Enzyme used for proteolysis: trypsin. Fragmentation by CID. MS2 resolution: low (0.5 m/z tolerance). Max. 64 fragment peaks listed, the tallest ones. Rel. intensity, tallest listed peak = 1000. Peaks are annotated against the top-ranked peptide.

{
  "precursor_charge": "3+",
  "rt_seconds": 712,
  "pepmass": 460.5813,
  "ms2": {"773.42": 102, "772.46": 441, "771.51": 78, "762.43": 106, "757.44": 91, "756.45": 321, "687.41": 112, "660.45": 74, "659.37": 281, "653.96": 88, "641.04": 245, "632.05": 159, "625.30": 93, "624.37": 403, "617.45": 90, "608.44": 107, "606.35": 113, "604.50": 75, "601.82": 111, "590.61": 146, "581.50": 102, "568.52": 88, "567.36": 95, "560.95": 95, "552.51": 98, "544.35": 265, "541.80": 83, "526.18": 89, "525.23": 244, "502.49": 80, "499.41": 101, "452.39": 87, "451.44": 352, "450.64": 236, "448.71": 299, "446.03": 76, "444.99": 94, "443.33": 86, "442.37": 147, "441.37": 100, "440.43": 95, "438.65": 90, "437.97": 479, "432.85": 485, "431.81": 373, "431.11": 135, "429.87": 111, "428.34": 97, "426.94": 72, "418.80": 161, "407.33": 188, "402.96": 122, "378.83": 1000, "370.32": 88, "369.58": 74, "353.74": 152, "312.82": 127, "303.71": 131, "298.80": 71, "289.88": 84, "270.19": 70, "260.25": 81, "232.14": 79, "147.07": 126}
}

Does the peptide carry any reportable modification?
None to report.

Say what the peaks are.
147.07 y1 +K, 260.25 y2 +I, 544.35 y5 +GQV, 659.37 y6 +D, 756.45 y7 +P, 378.83 y7^2+, 407.33 y8^2+ +G, 590.61 y11^2+ +HQT, 641.04 y12^2+ +T, 567.36 b5, 624.37 b6 +G, 312.82 b6^2+, 418.80 b8^2+ +PD, 560.95 b11^2+ +GQV, 617.45 b12^2+ +I, 606.35 b6-18, 625.30 b6 iso1, 660.45 y6 iso1, 757.44 y7 iso1

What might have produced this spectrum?
VTHQTGPDGQVIK [99%]

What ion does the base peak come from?
What appears at m/z 378.83 is y7^2+, namely the last 7 residues (PDGQVIK), charge 2+.